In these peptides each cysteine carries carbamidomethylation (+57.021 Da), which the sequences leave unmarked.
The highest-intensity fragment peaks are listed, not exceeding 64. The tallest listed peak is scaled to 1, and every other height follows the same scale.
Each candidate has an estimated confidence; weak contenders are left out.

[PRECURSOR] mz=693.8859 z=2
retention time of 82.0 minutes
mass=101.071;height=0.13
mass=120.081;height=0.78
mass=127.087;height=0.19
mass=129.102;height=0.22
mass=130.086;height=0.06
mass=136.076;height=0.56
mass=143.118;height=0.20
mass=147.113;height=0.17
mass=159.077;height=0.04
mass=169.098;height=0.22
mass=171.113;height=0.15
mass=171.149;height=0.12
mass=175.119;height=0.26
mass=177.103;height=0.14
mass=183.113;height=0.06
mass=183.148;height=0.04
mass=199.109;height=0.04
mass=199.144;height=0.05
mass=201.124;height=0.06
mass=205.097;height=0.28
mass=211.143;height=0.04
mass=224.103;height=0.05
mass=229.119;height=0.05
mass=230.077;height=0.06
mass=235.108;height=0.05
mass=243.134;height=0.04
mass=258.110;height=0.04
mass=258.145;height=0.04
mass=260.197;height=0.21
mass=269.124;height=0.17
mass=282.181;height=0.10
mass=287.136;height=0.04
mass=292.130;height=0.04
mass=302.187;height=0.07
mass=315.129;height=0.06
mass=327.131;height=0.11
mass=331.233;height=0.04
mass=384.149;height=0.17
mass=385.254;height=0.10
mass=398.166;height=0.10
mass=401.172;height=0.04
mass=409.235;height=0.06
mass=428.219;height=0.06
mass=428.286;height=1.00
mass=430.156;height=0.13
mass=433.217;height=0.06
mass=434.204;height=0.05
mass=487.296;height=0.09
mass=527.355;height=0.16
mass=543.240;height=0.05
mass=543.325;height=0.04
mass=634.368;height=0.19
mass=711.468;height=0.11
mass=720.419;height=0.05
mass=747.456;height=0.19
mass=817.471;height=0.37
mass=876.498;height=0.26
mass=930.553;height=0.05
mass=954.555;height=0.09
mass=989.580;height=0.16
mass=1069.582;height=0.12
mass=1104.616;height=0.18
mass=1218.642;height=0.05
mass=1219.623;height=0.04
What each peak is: 428.286 (y4), 120.081 (imm F), 205.097 (b2), 129.102 (y1-H2O), 260.197 (y2), 147.113 (y1), 527.355 (y5), 177.103 (a2), 1069.582 (y11), 711.468 (y7), 282.181 (internal PAL), 954.555 (y10), 230.077 (internal DGG), 130.086 (y1-NH3), 315.129 (internal GGEA), 331.233 (y3), 258.110 (internal GEA)
Peptide call: FGLDGGEAIVPALK
Match probability: 0.99
Monoisotopic mass: 1385.7555 Da
Matched intensity: 41%
Cleavages seen: 9 of 13
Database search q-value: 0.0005
Protein: 2-oxoglutarate dehydrogenase, mitochondrial (PTTT1_LOCUS17809, A0A8J9X2L8)
Position in protein: 303-316
Observed mass: 1385.757 Da

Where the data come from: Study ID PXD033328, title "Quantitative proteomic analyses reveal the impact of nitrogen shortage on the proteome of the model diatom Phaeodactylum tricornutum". Source organism: Phaeodactylum tricornutum. Sample conditions: strain: Pt1 CCMP2561; material: cells; time: 7 days. The peptides come from proteins digested with trypsin. Spectra were recorded on Q Exactive HF using HCD fragmentation.